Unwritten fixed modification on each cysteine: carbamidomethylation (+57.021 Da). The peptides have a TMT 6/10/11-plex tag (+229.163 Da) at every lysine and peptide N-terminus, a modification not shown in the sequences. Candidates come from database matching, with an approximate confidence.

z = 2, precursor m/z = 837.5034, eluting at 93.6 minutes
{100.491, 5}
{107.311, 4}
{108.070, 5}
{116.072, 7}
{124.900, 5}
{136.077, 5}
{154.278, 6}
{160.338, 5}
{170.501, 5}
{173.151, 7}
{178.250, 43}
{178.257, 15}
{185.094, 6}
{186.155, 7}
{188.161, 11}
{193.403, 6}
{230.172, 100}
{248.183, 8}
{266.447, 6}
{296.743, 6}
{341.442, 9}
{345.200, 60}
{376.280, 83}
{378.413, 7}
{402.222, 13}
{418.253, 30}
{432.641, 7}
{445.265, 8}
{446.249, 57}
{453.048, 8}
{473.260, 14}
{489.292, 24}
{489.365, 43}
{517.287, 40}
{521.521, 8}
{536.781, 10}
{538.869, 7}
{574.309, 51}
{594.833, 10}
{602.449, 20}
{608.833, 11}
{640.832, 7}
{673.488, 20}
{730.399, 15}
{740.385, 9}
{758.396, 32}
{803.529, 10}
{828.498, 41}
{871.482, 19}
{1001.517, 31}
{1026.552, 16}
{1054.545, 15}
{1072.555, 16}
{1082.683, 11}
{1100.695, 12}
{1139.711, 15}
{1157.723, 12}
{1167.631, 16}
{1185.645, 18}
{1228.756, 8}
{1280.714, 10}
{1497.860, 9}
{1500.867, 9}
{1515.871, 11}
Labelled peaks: none
Best match: no peptide assigned
Precursor neutral mass: 1672.992 Da

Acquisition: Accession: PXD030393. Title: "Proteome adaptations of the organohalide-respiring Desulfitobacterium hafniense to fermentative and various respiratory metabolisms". The sample is from Desulfitobacterium hafniense DCB-2. Recorded for this sample: strain: DCB-2; material: cells; extract: OFF-Gel peptide fraction; fraction: 06. Protease used: trypsin. Peptides were fragmented with HCD and the spectra were recorded on Orbitrap Fusion Lumos.